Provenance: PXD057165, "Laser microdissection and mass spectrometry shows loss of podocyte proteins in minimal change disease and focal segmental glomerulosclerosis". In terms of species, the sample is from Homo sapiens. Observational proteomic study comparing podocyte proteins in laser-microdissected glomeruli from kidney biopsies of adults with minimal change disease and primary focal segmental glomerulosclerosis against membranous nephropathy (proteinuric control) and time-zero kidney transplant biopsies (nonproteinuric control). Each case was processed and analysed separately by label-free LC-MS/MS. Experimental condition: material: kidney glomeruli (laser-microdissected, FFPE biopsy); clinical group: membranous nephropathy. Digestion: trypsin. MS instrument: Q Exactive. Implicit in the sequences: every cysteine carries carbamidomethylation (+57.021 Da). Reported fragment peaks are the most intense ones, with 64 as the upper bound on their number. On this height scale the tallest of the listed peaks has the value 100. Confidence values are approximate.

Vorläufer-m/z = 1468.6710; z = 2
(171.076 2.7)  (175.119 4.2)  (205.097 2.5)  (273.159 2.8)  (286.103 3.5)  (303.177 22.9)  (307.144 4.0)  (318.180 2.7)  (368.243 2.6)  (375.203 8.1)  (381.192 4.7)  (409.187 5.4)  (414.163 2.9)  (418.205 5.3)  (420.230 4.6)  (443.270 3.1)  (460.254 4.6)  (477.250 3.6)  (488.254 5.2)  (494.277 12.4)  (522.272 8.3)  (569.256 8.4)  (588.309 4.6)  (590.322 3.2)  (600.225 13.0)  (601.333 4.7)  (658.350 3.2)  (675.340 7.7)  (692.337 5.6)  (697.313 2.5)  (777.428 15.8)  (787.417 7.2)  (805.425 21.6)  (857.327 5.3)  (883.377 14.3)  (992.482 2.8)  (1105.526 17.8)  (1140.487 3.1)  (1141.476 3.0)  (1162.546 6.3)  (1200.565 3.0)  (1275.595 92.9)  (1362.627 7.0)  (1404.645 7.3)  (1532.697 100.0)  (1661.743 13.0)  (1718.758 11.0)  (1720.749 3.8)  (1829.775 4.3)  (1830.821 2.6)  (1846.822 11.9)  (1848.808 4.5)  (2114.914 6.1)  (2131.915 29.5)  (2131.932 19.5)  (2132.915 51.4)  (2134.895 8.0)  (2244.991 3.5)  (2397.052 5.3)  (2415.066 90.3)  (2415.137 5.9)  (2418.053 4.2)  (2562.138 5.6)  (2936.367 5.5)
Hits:
1. GFIGFP(ox)GLP(ox)GDQGEP(ox)GSP(ox)GP(ox)P(ox)GFSGIDGAR (prob. 0.75)
2. another sequence or form (prob. 0.25)
Neutral mass: 2935.327 Da
Fragment matches:
y1	175.119
y3	303.177
y4	418.205
y6	588.309
y7	675.340
y10	992.482
y11	1105.526
y12	1162.546
y14	1362.627
y16	1532.697
y18	1718.758
y19	1846.822
y22	2131.915
y23	2244.991
y25	2415.066
y26	2562.138
b2	205.097
b3	318.180
b4	375.203
b5	522.272
b7	692.337
b8	805.425
b13	1275.595
b14	1404.645
b17	1661.743
b22	2114.914
y25-H2O	2397.052
b8-H2O	787.417
b12-H2O	1200.565
a5	494.277
a8	777.428
int. P(ox)G	171.076
int. P(ox)GD	286.103
int. P(ox)GDQ	414.163
int. P(ox)GLP(ox)GD	569.256
int. P(ox)GDQGE	600.225
y22+i	2132.915